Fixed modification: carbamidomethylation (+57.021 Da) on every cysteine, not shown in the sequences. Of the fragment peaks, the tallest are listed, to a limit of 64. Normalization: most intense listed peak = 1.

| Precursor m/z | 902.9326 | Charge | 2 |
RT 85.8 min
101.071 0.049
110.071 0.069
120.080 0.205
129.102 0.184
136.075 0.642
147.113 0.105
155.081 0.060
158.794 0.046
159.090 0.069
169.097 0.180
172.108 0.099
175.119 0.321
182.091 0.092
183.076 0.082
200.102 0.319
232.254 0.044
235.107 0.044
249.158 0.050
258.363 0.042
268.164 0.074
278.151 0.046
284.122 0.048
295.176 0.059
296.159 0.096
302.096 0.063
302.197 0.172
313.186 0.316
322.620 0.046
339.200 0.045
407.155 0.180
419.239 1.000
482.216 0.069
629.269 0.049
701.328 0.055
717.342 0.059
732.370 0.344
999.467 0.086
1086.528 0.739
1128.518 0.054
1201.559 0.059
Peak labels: 101.071: a1; 120.080: immonium F; 136.075: immonium Y; 159.090: immonium W; 169.097: int(PA); 172.108: a2; 175.119: y1; 182.091: b2-H2O; 183.076: b2-NH3; 200.102: b2; 284.122: int(DPA); 295.176: b3-H2O; 296.159: b3-NH3; 313.186: b3; 407.155: int(YQD); 419.239: y3; 701.328: b6-H2O; 732.370: y6; 1086.528: y9; 1201.559: y10
Suggested sequence: QAIYQDPAWPTDPFR (confidence 99%)
Mods: none
Elemental formula: C84H117N21O24
From protein: AB hydrolase-1 domain-containing protein (PTTT1_LOCUS34628, A0A8J9X701)
Stretches of unproven order: Q1-A2, Y4-Q5, P7-W9, P10-D12, P13-F14

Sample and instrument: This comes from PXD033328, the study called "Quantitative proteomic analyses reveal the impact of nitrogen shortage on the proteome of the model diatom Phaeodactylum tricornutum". Sample: Phaeodactylum tricornutum. Recorded for this sample: strain: Pt1 CCMP2561; material: cells; time: 7 days. Enzyme used for proteolysis: trypsin. The spectra come from Q Exactive HF, and fragmentation was by HCD.